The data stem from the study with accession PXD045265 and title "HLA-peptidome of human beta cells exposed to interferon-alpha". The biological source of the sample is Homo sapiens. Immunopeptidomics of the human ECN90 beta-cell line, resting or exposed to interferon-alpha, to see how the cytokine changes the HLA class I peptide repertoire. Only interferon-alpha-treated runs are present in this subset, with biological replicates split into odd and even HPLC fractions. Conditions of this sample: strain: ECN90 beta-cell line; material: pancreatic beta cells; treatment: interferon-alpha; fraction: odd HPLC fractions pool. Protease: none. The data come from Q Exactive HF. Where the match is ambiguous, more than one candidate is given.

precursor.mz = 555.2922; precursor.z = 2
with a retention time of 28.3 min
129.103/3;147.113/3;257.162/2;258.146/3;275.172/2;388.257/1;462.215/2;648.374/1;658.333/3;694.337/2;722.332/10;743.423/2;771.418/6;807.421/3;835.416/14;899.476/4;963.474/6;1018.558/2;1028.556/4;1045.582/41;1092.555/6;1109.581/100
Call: RM[Oxidation]GTPYLQK
Probability correct: 0.99
Alternative assignments: none found
Intensity explained: 75%; Backbone bonds with an ion: 4 of 8; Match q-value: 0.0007; Protein match: Dynamin-1 (DNM1, Q05193); Precursor neutral mass: 1108.570 Da; Stretches of unproven order: R1-T4, P5-Y6
What each peak is: 129.103 -> y1-H2O; 147.113 -> y1; 257.162 -> y2-H2O; 258.146 -> y2-NH3; 275.172 -> y2; 388.257 -> y3; 462.215 -> b4; 648.374 -> y5; 658.333 -> b6-CH4SO; 694.337 -> a6; 722.332 -> b6; 771.418 -> b7-CH4SO; 807.421 -> a7; 835.416 -> b7; 899.476 -> b8-CH4SO; 963.474 -> b8; 1109.581 -> parent